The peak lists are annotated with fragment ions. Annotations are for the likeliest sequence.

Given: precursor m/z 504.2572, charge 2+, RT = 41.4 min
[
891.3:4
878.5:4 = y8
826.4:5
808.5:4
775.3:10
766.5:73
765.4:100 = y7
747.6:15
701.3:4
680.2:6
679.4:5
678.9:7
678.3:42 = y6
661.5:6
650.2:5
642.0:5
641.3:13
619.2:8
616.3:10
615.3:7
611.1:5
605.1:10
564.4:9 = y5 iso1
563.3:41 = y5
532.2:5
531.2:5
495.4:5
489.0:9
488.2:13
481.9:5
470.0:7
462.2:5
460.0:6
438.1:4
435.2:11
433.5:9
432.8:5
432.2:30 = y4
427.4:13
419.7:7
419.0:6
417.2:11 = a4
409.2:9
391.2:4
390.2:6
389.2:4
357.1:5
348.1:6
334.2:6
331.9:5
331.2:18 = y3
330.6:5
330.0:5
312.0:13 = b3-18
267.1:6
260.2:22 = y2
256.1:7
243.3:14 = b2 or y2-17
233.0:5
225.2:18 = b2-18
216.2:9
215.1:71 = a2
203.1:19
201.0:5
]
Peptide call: ELSDMTAIK
How sure: 0.99
Mods: none; Calculated mass: 1006.5005 Da; Matched intensity: 48%; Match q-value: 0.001; Neutral mass: 1006.500 Da

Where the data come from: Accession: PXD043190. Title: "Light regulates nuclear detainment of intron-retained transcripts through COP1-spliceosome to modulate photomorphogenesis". Source organism: Arabidopsis thaliana. Sample conditions: genotype: DCS6 overexpression (YFP tag); treatment: immunoprecipitation bait DCS6 (YFP tag). Proteolysis was carried out with trypsin. MS instrument: Orbitrap Fusion | fragmentation: HCD. Fragment masses are of low resolution, good to about 0.5 m/z.